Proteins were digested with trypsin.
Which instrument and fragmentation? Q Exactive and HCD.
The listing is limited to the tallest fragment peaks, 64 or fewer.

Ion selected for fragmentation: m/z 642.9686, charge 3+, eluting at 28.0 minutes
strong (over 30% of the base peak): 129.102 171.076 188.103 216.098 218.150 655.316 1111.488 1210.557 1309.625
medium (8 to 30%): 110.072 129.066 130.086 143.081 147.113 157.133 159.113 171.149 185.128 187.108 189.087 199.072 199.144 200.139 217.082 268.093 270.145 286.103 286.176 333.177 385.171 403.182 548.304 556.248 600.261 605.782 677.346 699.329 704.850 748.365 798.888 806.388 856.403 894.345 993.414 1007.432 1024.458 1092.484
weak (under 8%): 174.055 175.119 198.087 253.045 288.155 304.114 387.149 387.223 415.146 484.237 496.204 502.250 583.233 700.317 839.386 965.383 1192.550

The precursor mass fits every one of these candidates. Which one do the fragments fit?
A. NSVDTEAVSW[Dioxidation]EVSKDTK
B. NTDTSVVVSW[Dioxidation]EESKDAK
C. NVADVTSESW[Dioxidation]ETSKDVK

NTDTSVVVSW[Dioxidation]EESKDAK (B).

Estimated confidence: 90%
Interpreted peaks:
* 129.102 = y1-H2O
* 130.086 = y1-NH3
* 147.113 = y1
* 159.113 = internal-SV-CO
* 171.076 = internal-TS-H2O
* 171.149 = internal-VV-CO
* 187.108 = internal-SV
* 188.103 = a2
* 189.087 = internal-TS
* 198.087 = b2-H2O
* 199.072 = b2-NH3
* 199.144 = internal-VV
* 200.139 = y2-H2O
* 216.098 = b2
* 217.082 = internal-TD
* 218.150 = y2
* 270.145 = internal-TSV-H2O
* 286.103 = internal-DTS-H2O
* 286.176 = internal-SVV
* 288.155 = internal-TSV
* 304.114 = internal-DTS
* 333.177 = y3
* 387.223 = internal-TSVV
* 403.182 = internal-DTSV
* 415.146 = b4-NH3
* 548.304 = y5
* 556.248 = y9 2+
* 600.261 = b6-H2O
* 605.782 = y10 2+
* 655.316 = y11 2+
* 677.346 = y6
* 699.329 = b7-H2O
* 700.317 = b7-NH3
* 704.850 = y12 2+
* 748.365 = y13 2+
* 798.888 = y14 2+
* 806.388 = y7
* 856.403 = y15 2+
* 1007.432 = y8-NH3
* 1024.458 = y8
* 1111.488 = y9
* 1192.550 = y10-H2O
* 1210.557 = y10
* 1309.625 = y11